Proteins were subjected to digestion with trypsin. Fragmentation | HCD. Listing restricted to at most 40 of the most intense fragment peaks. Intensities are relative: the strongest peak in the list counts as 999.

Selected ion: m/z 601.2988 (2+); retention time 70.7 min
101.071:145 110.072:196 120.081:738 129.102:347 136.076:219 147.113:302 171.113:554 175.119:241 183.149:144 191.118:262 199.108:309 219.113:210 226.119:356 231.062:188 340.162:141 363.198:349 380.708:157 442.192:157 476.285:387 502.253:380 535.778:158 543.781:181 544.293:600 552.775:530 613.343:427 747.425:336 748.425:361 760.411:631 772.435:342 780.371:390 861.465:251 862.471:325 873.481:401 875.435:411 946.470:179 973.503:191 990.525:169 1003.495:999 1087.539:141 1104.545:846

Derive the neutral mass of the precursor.
The expression (m/z − 1.00728) × 2 evaluates to 1200.583 Da.

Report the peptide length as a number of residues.
A total of 11 residues.

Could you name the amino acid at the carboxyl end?
Arginine (R)

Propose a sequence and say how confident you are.
1. PTGADFHITSR: 99%

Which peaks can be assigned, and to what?
imm. H 110.072
imm. F 120.081
a2 171.113
y1 175.119
b2 199.108
y3 363.198
y6(2+) 380.708
b5 442.192
y4 476.285
y9(2+) 502.253
y10(2+) 552.775
y5 613.343
y6 760.411
y7 875.435
y8 946.470
y9 1003.495
y10 1104.545

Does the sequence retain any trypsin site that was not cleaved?
No site was missed.

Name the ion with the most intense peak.
The signal at m/z 1003.495 corresponds to y9, namely the last 9 residues (GADFHITSR), charge 1+.